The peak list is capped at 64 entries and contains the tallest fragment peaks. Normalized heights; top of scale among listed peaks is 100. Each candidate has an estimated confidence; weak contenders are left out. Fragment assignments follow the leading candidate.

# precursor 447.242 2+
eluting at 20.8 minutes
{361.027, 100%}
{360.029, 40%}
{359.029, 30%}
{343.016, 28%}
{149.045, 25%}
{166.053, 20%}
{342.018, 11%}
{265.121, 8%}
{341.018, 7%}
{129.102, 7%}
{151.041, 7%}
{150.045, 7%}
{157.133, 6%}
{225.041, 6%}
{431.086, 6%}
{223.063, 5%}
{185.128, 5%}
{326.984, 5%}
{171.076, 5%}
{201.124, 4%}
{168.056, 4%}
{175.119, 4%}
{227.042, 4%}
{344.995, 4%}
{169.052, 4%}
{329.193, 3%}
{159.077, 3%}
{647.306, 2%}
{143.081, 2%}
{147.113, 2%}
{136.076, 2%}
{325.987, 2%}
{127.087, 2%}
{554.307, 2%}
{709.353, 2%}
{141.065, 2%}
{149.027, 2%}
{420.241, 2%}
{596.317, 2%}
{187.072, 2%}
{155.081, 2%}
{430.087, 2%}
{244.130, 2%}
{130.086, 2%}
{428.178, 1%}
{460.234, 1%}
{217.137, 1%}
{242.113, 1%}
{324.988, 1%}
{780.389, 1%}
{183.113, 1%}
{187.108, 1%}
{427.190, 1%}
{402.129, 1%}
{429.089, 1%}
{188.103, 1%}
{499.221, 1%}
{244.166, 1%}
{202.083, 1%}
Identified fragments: 129.102 y1-18, 157.133 a2, 185.128 b2, 147.113 y1, 709.353 y7, 130.086 y1-17, 780.389 y8
Hits: {"LAATAMTSK": "90%"}
Chemical formula: C37H68N10O13S
Matched intensity: 6%
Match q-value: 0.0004
Measured neutral mass: 892.469 Da
Residues whose order the peaks leave open: A3-S8

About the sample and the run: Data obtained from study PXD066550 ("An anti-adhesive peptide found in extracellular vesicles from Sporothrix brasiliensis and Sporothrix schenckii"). The sample under study is from Sporothrix sp. The digestion used trypsin. For these measurements the instrument was Orbitrap Exploris 480 and fragmentation was done by HCD.